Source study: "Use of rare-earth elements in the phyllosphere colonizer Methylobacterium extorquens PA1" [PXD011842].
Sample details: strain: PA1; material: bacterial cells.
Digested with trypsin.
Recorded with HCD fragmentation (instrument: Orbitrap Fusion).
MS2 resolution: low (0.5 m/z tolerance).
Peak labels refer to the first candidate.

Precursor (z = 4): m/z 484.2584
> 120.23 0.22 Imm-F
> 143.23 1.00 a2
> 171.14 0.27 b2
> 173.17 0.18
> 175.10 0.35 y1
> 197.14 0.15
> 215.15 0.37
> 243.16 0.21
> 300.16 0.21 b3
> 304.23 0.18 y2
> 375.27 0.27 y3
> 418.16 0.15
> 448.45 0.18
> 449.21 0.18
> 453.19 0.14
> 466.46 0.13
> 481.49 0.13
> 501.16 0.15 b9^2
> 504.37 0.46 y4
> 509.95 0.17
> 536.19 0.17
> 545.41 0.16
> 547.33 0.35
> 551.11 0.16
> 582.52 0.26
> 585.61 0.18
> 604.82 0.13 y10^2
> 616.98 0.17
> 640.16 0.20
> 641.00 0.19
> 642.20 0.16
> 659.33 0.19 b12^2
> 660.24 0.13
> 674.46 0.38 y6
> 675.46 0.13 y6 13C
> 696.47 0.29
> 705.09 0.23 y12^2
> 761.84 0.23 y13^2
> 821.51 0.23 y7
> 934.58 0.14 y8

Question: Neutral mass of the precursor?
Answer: It is 1933.004 Da, since (m/z − 1.00728) × 4 gives that value.

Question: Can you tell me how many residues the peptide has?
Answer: A total of 17 residues.

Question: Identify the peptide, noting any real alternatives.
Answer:
* GLELIEAHHLFGIEAER (confident)

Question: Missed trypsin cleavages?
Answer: None present.